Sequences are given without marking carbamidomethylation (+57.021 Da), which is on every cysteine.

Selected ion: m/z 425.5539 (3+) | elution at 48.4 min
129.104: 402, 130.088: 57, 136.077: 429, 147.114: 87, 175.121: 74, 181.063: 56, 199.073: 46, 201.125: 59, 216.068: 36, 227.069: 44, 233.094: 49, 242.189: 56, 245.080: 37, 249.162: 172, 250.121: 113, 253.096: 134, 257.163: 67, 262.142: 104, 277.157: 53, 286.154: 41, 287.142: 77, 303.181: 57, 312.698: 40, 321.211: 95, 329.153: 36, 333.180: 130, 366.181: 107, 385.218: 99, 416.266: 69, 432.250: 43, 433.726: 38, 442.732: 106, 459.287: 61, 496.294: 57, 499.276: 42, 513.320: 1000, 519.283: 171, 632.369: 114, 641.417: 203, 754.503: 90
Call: NYLDHISVADK
Posterior probability: 99%
Chemical formula: C56H87N15O19
Monoisotopic mass: 1273.6303 Da
Error: +7.5 ppm
Explained intensity: 43%
Bonds covered: 9 of 10
Observed mass: 1273.640 Da
Residues whose order the peaks leave open: N1-Y2
Labelled peaks: 136.077: immonium Y; 129.104: y1-H2O; 519.283: y5; 333.180: y3; 632.369: y6; 250.121: a2; 366.181: internal LDH; 442.732: y8++; 262.142: y2; 385.218: y7++; 147.114: y1; 130.088: y1-NH3; 432.250: y4; 499.276: y9++; 433.726: y8-H2O++

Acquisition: Proteins were subjected to digestion with trypsin. The instrument in this experiment was Orbitrap Fusion Lumos; ions were fragmented by HCD.